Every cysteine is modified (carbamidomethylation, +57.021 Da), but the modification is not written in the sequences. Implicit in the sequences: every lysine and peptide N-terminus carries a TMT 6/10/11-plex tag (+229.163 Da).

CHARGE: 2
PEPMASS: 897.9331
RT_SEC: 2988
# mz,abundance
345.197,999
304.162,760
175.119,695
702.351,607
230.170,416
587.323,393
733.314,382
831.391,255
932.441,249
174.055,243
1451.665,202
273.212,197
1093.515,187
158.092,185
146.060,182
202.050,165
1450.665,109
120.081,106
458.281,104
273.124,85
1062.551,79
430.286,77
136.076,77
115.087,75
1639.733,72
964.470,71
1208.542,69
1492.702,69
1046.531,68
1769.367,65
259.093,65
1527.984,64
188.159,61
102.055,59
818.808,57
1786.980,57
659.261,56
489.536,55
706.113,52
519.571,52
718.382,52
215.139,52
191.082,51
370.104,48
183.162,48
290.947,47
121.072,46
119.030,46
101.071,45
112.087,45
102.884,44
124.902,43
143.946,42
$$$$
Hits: {"DLEDETLW[Dioxidation]VEER": 0.85}
Calculated mass: 1793.8522 Da
Precursor error: -0.3 ppm
Intensity explained: 69%
Bond coverage: 8 of 11
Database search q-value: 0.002
Neutral mass: 1793.852 Da
Order not shown by the fragments: L7-E10
Fragment matches: b1 = 345.197; y2 = 304.162; y1 = 175.119; b4 = 702.351; intact tag = 230.170; b3 = 587.323; y5-NH3 = 733.314; b5 = 831.391; b6 = 932.441; y8 = 1093.515; y1-NH3 = 158.092; y11 = 1450.665; b2 = 458.281; a2 = 430.286; y7 = 964.470; y9 = 1208.542; int. EE = 259.093; imm(E) = 102.055; int. TL = 215.139; imm(R-NH3) = 112.087

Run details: Sample from Mus musculus. Recorded for this sample: strain: C57BL/6 background; material: tibialis anterior muscle; health: mixed: healthy and Duchenne muscular dystrophy models; multiplexed genotypes: wild type, mdx, mdx52 (3 mice each); fraction: IEF fraction 01. Digestion enzyme: trypsin. MS2 spectra: HCD, acquired on Q Exactive.